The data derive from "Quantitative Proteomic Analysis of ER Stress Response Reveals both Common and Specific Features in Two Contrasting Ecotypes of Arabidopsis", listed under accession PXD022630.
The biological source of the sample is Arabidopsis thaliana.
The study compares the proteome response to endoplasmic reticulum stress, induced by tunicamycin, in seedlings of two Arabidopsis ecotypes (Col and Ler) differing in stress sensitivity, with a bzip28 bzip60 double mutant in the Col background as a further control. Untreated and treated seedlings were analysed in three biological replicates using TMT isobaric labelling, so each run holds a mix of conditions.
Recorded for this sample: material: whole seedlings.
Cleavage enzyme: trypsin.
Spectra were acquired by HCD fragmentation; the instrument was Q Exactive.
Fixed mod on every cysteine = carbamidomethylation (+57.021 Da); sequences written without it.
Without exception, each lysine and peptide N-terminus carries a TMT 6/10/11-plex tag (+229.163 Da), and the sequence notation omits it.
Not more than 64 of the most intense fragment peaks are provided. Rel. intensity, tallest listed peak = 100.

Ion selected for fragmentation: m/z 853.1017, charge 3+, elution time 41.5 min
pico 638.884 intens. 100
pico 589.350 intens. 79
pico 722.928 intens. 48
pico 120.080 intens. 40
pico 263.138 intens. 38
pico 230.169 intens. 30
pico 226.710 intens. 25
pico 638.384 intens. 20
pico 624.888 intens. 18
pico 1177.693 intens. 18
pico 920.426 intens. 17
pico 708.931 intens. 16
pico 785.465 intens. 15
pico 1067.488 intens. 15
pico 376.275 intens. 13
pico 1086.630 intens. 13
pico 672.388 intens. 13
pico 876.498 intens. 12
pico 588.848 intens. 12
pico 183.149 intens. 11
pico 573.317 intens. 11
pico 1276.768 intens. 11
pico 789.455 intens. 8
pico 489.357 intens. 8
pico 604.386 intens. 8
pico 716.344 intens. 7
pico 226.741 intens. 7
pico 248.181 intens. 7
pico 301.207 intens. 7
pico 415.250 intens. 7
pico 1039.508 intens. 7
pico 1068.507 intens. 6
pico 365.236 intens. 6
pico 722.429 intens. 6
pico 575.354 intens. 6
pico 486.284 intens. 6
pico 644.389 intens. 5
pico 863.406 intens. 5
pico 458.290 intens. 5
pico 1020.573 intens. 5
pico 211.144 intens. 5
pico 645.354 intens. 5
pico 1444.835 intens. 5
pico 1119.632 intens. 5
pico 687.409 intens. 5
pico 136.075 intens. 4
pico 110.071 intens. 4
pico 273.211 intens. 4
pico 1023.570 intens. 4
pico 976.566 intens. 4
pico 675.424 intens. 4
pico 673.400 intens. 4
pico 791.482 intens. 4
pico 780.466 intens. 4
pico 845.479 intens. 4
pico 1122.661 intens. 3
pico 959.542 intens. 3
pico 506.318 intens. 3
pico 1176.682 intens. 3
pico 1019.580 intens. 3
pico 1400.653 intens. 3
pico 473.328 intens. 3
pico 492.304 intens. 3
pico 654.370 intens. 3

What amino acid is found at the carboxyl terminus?
Lysine (K)

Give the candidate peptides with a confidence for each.
  ENENFGFFEGAPLSNADLK (99%)

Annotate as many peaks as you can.
- 120.08: imm. F
- 230.17: intact tag
- 376.28: y1
- 486.28: y7-H2O²⁺
- 489.36: y2
- 604.39: y3
- 675.42: y4
- 716.34: b4
- 789.46: y5
- 863.41: b5
- 876.50: y6
- 920.43: b6
- 1039.51: a7
- 1067.49: b7
- 1068.51: b7 isotope
- 1086.63: y8

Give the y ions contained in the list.
y1, y2, y3, y4, y5, y6 and y8.

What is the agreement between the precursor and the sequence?
Error in ppm: -2.7 (calculated m/z 853.1040).